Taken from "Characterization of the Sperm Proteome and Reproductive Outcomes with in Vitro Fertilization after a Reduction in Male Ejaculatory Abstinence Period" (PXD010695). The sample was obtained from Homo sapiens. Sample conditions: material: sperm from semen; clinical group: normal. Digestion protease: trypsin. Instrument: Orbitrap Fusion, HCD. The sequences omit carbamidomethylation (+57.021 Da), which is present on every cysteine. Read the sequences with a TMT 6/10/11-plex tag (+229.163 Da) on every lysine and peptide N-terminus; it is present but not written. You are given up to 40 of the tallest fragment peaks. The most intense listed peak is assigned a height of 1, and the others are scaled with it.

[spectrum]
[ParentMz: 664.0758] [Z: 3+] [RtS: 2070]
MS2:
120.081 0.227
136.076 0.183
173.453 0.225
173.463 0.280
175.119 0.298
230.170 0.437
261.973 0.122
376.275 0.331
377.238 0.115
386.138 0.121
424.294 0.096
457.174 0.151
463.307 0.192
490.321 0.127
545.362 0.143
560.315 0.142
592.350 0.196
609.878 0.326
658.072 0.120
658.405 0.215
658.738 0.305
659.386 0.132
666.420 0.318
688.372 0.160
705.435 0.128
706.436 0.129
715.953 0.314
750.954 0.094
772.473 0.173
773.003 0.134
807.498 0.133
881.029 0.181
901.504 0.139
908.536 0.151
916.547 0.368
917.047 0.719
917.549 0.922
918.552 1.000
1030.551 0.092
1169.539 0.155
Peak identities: 175.119 (y1 +R); 560.315 (y5); 659.386 (y6 +V); 772.473 (y7 +L); 901.504 (y8 +E); 1030.551 (y9 +E); 750.954 (y11²⁺ +KL); 807.498 (y12²⁺ +L); 377.238 (b1 +F); 490.321 (b2 +L); 424.294 (b3²⁺ +K); 545.362 (b5²⁺ +LE); 609.878 (b6²⁺ +E); 666.420 (b7²⁺ +L); 715.953 (b8²⁺ +V); 908.536 (b12²⁺); 658.072 (p-H2O³⁺); 658.405 (p-NH3³⁺); 120.081 (imm F); 230.170 (intact tag); 658.738 (p-NH3³⁺ 13C)
Best candidate: FLKLEELVLSANR
How sure: 0.99
Modified residues: only the fixed ones | Molecular formula: C86[13C]8H158N20[15N]2O24 | Calculated mass: 1989.2028 Da | Error: +1.4 ppm | Backbone bonds with an ion: 9 of 12 | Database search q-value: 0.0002 | From protein: Leucine-rich repeat-containing protein 43 (LRRC43, Q8N309) | Position in protein: 148-160 | Precursor neutral mass: 1989.206 Da | Order taken from the database: L9-N12